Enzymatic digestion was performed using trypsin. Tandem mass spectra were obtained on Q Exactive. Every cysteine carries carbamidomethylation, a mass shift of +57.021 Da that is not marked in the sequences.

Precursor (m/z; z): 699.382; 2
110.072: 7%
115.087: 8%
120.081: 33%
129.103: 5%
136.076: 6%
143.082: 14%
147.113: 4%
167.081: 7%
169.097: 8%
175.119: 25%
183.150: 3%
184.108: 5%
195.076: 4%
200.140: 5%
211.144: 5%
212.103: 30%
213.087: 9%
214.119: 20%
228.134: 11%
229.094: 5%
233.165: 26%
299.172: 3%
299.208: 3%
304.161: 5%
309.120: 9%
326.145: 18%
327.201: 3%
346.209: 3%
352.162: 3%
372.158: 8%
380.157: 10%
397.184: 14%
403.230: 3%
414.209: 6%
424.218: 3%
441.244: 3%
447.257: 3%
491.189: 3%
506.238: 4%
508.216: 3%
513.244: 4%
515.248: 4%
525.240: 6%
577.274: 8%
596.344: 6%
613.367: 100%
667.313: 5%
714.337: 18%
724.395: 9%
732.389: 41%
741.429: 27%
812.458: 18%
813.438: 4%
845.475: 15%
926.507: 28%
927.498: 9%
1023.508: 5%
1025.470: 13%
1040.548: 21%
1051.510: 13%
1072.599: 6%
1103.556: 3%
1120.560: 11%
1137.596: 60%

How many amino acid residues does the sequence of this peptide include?
The peptide is 12 residues long.

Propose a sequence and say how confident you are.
{"LFPNNAQPIVER": "secure"}

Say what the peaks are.
120.081 immonium F; 175.119 y1; 183.150 internal PI-28; 184.108 internal PN-28; 211.144 internal PI; 212.103 internal PN; 229.094 internal NN; 233.165 a2; 304.161 y2; 326.145 internal PNN; 397.184 internal PNNA; 403.230 y3; 525.240 internal PNNAQ; 596.344 y5-17; 613.367 y5; 724.395 y6-17; 741.429 y6; 812.458 y7; 926.507 y8; 1040.548 y9; 1137.596 y10
Probably co-isolated: AAAINIIPSTTGAAK [z=2] - 143.082 b2; 147.113 y1; 214.119 b3; 327.201 b4; 346.209 y4; 441.244 b5; 447.257 y5; 732.389 y8; 845.475 y9; 1072.599 y11